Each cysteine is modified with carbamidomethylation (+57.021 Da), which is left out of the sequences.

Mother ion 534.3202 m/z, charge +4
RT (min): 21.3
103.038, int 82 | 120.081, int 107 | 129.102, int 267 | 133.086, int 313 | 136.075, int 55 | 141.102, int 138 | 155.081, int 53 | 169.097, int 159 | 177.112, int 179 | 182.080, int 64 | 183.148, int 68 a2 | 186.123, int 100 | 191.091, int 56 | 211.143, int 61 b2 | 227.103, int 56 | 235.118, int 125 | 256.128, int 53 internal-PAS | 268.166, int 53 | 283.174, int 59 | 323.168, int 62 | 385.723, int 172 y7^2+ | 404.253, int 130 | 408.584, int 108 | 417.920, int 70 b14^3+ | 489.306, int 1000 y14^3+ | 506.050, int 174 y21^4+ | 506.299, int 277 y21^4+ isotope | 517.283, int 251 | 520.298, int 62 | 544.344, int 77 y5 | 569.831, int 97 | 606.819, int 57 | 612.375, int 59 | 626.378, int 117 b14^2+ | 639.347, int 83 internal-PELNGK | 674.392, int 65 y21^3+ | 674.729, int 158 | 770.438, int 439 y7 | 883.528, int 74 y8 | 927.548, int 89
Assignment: IPASTGAAKAVGKVIPELNGKL
How sure: 90%
Lower-ranked matches: n/a
Formula: C96H168N26O28; Theoretical neutral mass: 2133.2521 Da; Precursor mass error: -0.2 ppm; Matched intensity: 48%; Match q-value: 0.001; Source protein: Glyceraldehyde-3-phosphate dehydrogenase (GAPDH, P04406); Species: Homo sapiens; Neutral mass: 2133.252 Da

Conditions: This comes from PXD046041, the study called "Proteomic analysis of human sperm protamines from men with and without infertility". The specimen is from Homo sapiens. Experimental condition: material: sperm; extract: acid-extracted protamines, gel bands of protamine 1 and 2. Proteins were proteolysed with chymotrypsin. Acquisition instrument: Orbitrap Fusion Lumos.